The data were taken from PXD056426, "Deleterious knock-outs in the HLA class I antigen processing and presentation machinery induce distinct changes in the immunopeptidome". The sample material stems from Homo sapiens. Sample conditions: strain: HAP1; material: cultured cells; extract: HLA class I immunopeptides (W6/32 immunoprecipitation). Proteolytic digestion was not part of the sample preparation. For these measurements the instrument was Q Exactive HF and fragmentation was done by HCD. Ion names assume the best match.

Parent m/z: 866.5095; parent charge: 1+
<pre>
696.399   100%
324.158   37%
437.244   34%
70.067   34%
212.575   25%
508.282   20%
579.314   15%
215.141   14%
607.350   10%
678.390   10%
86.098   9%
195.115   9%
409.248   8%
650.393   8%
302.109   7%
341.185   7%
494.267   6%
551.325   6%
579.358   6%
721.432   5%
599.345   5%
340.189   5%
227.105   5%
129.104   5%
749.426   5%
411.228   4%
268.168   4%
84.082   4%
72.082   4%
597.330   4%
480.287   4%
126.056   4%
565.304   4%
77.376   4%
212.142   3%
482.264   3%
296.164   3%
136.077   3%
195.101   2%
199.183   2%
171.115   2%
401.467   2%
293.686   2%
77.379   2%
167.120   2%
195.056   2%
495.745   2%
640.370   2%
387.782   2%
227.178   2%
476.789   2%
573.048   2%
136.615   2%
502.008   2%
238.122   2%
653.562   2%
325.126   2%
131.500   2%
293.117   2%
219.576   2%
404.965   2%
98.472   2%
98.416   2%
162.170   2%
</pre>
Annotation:
599.345 → y6
696.399 → y7 +P
171.115 → b2 +GL
268.168 → b3 +P
494.267 → b5 +PE
607.350 → b6 +I
678.390 → b7 +A
749.426 → b8 +A
579.358 → a6
650.393 → a7
721.432 → a8
324.158 → int(PPE)
340.189 → int(PEI)
411.228 → int(PEIA)
437.244 → int(LPPE)
482.264 → int(PEIAA)
508.282 → int(PPEIA)
579.314 → int(PPEIAA)
70.067 → Imm-P
72.082 → Imm-V
86.098 → Imm-L/I
Candidate: GLPPEIAAV, probability 95%
PTMs: none | Share of listed intensity explained: 66% | Backbone bonds with an ion: 6 of 8 | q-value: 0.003 | Protein match: Trimethylguanosine synthase (TGS1, Q96RS0) | Position in protein: 633-641 | Taxon: Homo sapiens | Observed mass: 865.502 Da | Residues whose order the peaks leave open: G1-L2, P4-E5